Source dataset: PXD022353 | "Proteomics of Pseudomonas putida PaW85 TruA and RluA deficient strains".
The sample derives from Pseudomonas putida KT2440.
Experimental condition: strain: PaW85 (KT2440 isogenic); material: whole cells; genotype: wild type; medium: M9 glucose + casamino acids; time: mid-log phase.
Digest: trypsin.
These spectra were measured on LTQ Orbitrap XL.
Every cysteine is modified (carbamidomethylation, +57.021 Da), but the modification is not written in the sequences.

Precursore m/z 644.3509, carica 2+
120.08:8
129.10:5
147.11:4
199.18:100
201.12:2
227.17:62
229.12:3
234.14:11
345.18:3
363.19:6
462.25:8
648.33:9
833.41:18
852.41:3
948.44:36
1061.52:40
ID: LLIDGQWVESK [0.99]
Precursor error: +0.2 ppm; Cleavages seen: 8 of 10; Organism: Pseudomonas putida; Order not fixed by the main ion series: G5-Q6
Marked peaks:
m/z 129.10: y1-H2O
m/z 147.11: y1
m/z 199.18: a2
m/z 201.12: int(ID-CO)
m/z 227.17: b2
m/z 229.12: int(ID)
m/z 234.14: y2
m/z 345.18: y3-H2O
m/z 363.19: y3
m/z 462.25: y4
m/z 648.33: y5
m/z 833.41: y7
m/z 948.44: y8
m/z 1061.52: y9